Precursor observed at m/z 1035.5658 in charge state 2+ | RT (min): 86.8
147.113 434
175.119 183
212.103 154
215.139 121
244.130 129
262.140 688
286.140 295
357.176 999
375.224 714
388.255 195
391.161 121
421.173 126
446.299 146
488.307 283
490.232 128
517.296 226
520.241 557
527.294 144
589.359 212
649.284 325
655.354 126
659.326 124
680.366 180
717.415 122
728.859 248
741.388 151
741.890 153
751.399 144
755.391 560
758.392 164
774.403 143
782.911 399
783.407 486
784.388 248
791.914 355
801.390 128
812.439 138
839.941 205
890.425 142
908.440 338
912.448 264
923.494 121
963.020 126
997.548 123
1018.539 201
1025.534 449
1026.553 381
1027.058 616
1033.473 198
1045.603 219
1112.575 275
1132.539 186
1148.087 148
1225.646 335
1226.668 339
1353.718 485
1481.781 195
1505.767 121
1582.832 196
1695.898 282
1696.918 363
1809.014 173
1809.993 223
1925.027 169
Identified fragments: 147.113 y1 +K; 262.140 y2 +D; 375.224 y3 +I; 488.307 y4 +I; 589.359 y5 +T; 717.415 y6 +Q; 1045.603 y9 +SLQ; 527.294 b4; 655.354 b5 +Q; 784.388 b6 +E; 912.448 b7 +Q; 1025.534 b8 +L; 1112.575 b9 +S; 1225.646 b10 +L; 1353.718 b11 +Q; 1481.781 b12 +Q; 741.388 b12^2; 1582.832 b13 +T; 791.914 b13^2; 1695.898 b14 +I; 1809.014 b15 +I; 244.130 y2-H2O; 782.911 b13-H2O^2; 783.407 b13-NH3^2; 839.941 b14-NH3^2; 997.548 a8; 1026.553 precursor-H2O^2; 1027.058 precursor-NH3^2; 215.139 int TI; 741.890 b12^2 iso1
Call: IREQQEQLSLQQTIIDK
Conf.: 0.99
Molecular formula: C88H152N26O31
Precursor mass error: +2.6 ppm
Intensity explained: 53%
From protein: TRAF family member-associated NF-kappa-B activator (TANK, Q92844)

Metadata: Species in the dataset: Homo sapiens and Mus musculus. Enzyme used for proteolysis: trypsin. Spectra were acquired on Q Exactive.